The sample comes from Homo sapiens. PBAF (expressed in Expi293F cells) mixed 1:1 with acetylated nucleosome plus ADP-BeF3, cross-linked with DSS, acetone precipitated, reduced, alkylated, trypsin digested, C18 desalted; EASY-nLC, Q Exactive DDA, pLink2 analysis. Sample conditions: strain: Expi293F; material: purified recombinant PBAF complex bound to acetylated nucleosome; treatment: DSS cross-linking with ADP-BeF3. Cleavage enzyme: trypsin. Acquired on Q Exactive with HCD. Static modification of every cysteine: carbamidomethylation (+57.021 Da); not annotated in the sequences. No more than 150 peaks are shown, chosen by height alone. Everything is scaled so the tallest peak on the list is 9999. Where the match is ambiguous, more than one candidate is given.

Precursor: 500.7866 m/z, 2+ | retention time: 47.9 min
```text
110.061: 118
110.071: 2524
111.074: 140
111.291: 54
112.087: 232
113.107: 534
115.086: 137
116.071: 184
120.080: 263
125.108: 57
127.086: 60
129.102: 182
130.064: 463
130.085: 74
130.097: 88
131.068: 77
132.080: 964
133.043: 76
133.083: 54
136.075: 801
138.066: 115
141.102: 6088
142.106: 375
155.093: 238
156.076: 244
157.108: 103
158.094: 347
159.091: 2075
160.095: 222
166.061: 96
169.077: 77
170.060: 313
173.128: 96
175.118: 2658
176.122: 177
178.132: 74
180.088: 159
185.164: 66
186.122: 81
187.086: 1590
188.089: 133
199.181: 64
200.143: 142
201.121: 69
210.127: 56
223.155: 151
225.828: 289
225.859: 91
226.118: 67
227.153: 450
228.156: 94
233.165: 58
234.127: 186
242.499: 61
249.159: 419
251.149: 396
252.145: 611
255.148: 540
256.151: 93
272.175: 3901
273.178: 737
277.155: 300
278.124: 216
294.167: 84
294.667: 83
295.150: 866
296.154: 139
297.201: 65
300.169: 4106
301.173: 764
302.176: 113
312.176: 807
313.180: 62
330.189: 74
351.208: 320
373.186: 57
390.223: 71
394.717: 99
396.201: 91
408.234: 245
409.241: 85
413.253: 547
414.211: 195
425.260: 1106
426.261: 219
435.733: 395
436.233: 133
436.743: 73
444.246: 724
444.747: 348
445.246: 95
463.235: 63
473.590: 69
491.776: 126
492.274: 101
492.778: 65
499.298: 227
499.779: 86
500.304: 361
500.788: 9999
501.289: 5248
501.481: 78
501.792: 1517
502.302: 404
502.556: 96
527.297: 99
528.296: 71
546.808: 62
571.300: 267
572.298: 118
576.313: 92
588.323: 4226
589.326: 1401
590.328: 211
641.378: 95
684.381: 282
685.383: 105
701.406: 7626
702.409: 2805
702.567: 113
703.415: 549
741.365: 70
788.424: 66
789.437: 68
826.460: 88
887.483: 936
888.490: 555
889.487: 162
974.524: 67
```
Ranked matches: {"LWIYLHR": "99%"}
Modifications: none
Chemical formula: C50H73N13O9
Theoretical neutral mass: 999.5654 Da
Precursor error: -6.8 ppm
Explained intensity: 77%
Source protein: Nuclear factor related to kappa-B-binding protein (NFRKB, Q6P4R8)
Residues: 646-652
Order not shown by the fragments: none
Annotation:
110.071 → imm. H
111.074 → imm. H+i
112.087 → imm. R-NH3
136.075 → imm. Y
157.108 → y1-H2O
158.094 → y1-NH3
159.091 → imm. W
160.095 → imm. W+i
175.118 → y1
176.122 → y1+i
223.155 → int LH-CO
249.159 → int IY-CO
251.149 → int LH
272.175 → a2
273.178 → a2+i
277.155 → int IY
294.167 → y2-H2O
295.150 → y2-NH3
296.154 → y2-NH3+i
300.169 → b2
301.173 → b2+i
302.176 → b2+2i
312.176 → y2
313.180 → y2+i
351.208 → y5(2+)
408.234 → y3-NH3
409.241 → y3-NH3+i
413.253 → b3
414.211 → int YLH
425.260 → y3
426.261 → y3+i
435.733 → y6-NH3(2+)
436.233 → y6-NH3(2+)+i
444.246 → y6(2+)
444.747 → y6(2+)+i
445.246 → y6(2+)+2i
463.235 → int WIY
500.788 → prec(2+)
501.289 → prec(2+)+i
501.792 → prec(2+)+2i
527.297 → int IYLH
528.296 → int IYLH+i
571.300 → y4-NH3
572.298 → y4-NH3+i
576.313 → b4
588.323 → y4
589.326 → y4+i
590.328 → y4+2i
684.381 → y5-NH3
685.383 → y5-NH3+i
701.406 → y5
702.409 → y5+i
703.415 → y5+2i
826.460 → b6
887.483 → y6
888.490 → y6+i
889.487 → y6+2i